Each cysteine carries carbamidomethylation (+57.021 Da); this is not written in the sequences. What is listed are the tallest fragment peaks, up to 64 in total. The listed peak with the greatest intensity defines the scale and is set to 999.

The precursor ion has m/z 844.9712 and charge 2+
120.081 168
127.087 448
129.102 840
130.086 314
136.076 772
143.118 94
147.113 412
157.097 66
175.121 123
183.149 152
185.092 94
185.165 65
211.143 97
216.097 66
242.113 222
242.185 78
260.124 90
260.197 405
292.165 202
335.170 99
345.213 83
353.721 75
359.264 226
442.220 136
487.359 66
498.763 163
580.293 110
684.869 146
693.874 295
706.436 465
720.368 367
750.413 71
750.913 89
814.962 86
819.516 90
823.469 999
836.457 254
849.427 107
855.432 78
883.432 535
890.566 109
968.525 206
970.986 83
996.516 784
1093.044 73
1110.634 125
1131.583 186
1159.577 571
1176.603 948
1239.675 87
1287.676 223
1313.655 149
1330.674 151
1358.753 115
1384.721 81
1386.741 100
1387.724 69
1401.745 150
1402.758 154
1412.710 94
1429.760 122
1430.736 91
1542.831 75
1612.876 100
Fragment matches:
mz,ion
147.113,y1 +K
260.197,y2 +L
359.264,y3 +V
720.368,b6
883.432,b7 +Y
442.220,b7++
996.516,b8 +I
498.763,b8++
1159.577,b9 +Y
580.293,b9++
1330.674,b10 +K(carb)
1429.760,b11 +V
1542.831,b12 +L
129.102,y1-H2O
130.086,y1-NH3
242.185,y2-H2O
1313.655,b10-NH3
1412.710,b11-NH3
855.432,a7
968.525,a8
1131.583,a9
1401.745,a11
836.457,prec-NH3++
335.170,internal-YK(carb)
136.076,imm(Y)
1402.758,a11 isotope
Assignment: RESYAIYIYK(carb)VLK
Posterior probability: 90%
Also possible: none found
PTMs: carbamylation on K10
Formula: C80H125N19O21
Explained intensity: 53%

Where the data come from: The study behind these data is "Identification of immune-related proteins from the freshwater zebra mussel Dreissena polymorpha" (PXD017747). This sample is of Dreissena polymorpha origin. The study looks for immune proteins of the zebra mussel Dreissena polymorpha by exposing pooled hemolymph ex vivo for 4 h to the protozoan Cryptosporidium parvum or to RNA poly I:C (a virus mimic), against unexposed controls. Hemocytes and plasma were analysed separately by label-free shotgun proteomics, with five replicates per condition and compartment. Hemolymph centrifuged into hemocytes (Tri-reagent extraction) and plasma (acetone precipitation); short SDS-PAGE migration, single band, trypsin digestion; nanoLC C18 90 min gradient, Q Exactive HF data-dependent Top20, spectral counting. The protein sample was treated with trypsin for digestion. Spectra were acquired on Q Exactive HF.